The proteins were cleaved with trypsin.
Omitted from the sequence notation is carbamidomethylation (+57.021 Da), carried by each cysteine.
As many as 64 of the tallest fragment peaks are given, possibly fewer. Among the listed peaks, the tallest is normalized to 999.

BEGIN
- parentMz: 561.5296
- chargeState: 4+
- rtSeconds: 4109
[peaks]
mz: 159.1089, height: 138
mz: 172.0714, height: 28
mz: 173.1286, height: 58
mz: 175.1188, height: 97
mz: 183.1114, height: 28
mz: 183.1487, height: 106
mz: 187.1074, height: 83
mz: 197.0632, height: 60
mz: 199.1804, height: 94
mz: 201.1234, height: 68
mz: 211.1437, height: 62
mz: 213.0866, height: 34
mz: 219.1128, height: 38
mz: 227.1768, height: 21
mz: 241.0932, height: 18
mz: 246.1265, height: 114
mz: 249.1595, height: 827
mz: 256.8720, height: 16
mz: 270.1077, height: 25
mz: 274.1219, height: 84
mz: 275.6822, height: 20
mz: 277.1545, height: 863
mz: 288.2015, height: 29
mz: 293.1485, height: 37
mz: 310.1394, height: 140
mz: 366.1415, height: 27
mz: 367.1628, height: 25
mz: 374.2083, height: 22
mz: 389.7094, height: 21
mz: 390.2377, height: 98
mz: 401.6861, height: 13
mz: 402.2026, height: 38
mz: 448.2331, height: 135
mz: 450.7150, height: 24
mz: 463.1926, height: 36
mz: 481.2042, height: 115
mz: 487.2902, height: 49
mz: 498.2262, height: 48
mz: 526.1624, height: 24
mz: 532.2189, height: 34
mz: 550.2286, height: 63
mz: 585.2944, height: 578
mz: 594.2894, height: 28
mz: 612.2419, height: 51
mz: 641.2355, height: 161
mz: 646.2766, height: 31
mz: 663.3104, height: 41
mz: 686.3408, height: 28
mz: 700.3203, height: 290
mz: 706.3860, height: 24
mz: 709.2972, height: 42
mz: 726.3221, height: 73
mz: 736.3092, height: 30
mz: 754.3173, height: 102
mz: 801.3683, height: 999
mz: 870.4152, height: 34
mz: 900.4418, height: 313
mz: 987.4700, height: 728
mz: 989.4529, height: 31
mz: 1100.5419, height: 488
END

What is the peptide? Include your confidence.
1. IYLPPDGNCLLSVTDHCLR: 0.99

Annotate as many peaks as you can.
175.1188 y1 +R; 288.2015 y2 +L; 448.2331 y3 +C; 585.2944 y4 +H; 293.1485 y4(2+); 700.3203 y5 +D; 801.3683 y6 +T; 900.4418 y7 +V; 450.7150 y7(2+); 987.4700 y8 +S; 1100.5419 y9 +L; 277.1545 b2 +IY; 390.2377 b3 +L; 487.2902 b4 +P; 249.1595 a2; 172.0714 int GN; 173.1286 int LS-CO; 183.1114 int LS-H2O; 183.1487 int LP-CO; 187.1074 int SV; 199.1804 int LL-CO; 201.1234 int LS; 211.1437 int LP; 213.0866 int PD; 227.1768 int LL; 246.1265 int CL-CO; 270.1077 int PDG; 274.1219 int CL; 310.1394 int PPD; 367.1628 int PPDG; 374.2083 int YLP; 481.2042 int PPDGN; 641.2355 int PPDGNC